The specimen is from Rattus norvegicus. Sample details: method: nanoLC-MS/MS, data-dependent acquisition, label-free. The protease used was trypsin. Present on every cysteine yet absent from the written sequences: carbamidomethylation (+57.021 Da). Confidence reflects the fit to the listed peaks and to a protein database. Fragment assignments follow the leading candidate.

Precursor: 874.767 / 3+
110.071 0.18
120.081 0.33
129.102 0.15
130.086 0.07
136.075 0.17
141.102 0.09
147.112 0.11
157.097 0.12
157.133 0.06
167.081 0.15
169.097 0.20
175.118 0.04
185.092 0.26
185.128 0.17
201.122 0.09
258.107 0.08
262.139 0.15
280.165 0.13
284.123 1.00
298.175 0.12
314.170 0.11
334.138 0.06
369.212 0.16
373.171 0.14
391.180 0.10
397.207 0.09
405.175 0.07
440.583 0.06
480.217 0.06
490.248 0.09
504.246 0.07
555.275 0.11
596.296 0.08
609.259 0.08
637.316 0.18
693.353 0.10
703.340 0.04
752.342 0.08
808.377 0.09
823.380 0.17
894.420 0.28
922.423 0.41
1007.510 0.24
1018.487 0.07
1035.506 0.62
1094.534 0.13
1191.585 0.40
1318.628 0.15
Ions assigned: 110.07 (immonium H); 120.08 (immonium F); 129.10 (y1-H2O); 130.09 (y1-NH3); 141.10 (internal PA-CO); 147.11 (y1); 157.10 (internal PS-CO); 157.13 (a2); 167.08 (internal PS-H2O); 169.10 (internal PA); 185.09 (internal PS); 185.13 (b2); 201.12 (internal SI); 258.11 (internal AAD); 262.14 (y2); 280.17 (internal LPS-H2O); 284.12 (internal PAD); 298.18 (internal LPS); 314.17 (b3); 334.14 (internal ADF); 369.21 (internal PSIA); 373.17 (y3-H2O); 391.18 (y3); 397.21 (internal IPAD); 405.18 (internal AADF); 480.22 (internal HDNI); 490.25 (y4); 555.28 (internal PSIAAD); 596.30 (y11^2); 637.32 (y5); 693.35 (b6); 752.34 (y6); 808.38 (b7); 823.38 (y7); 894.42 (y8); 922.42 (b8); 1007.51 (y9); 1018.49 (b9-NH3); 1035.51 (b9); 1094.53 (y10); 1191.59 (y11); 1318.63 (b12)
Rank 1: LAEIEHDNIPADLPSIAADFVEDK
Match probability: 0.99
Also possible: -
PTMs: none; Formula: C116H180N28O41; Backbone bonds with an ion: 18 of 23; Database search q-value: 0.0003; From protein: Albumin (Alb, P02770); Position in protein: 314-337; Peptide ends: one end was not made by the enzyme; Order not shown by the fragments: L1-A2, I4-H6, P10-D12